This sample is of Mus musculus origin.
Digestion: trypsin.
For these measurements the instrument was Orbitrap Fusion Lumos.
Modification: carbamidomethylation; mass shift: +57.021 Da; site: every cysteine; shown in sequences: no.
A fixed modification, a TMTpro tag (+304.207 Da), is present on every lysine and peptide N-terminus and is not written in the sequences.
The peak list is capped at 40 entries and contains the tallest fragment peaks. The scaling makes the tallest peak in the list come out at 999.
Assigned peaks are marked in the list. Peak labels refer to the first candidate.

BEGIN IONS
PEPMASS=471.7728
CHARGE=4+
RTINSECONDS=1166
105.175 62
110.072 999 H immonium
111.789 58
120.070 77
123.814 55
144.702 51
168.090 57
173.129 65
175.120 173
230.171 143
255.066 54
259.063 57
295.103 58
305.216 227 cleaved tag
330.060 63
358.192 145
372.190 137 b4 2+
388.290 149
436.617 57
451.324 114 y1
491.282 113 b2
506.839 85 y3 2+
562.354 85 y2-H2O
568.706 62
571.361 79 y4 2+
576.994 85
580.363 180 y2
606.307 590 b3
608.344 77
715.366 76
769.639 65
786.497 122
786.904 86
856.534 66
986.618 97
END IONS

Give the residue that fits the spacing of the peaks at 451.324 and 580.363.
The distance between the peaks is 129.039, which fits the residue mass of glutamate (E), 129.043.

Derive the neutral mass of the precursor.
Result 1883.062 Da; calc: (m/z − 1.00728) × 4.

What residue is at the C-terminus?
Lysine (K).

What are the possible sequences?
GEDHEKEK [0.99]

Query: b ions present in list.
b2, b3 and b4.

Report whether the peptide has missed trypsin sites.
1, after K6.

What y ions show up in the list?
y1, y2, y3 and y4.

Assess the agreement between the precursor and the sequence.
The mass error is +2.7 ppm, as the calculated m/z is 471.7715.